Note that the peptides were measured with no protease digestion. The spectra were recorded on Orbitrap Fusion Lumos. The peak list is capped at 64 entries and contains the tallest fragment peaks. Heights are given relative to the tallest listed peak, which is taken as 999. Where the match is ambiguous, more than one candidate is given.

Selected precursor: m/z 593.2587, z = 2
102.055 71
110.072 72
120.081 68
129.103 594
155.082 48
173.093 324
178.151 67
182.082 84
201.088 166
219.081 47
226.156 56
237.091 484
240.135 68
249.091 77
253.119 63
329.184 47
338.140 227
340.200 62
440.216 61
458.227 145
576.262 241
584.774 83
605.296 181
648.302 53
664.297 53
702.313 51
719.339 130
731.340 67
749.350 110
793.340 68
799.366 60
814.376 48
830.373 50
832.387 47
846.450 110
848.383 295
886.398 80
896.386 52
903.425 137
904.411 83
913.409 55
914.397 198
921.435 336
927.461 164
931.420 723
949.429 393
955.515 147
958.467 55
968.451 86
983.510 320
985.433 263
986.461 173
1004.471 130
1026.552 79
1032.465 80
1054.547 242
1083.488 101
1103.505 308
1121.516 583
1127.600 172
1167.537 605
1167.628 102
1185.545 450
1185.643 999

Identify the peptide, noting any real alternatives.
AEKEFNETM[Oxidation]A
Reliability: 99%
Next best: -

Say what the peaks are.
931.420 b8-H2O+ | 237.091 y2+ | 949.429 b8+ | 921.435 a8+ | 173.093 a2+ | 848.383 b7+ | 985.433 y8+ | 338.140 y3+ | 605.296 b5+ | 201.088 b2+ | 458.227 b4+ | 719.339 b6+ | 1032.465 b9-CH4SO+ | 102.055 Imm-E | 120.081 Imm-F | 793.340 y7-CH4SO+ | 440.216 b4-H2O+ | 664.297 y6-CH4SO+ | 702.313 b6-NH3+ | 830.373 b7-H2O+ | 219.081 y2-H2O+ | 329.184 b3+

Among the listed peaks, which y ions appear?
y2, y3 and y8.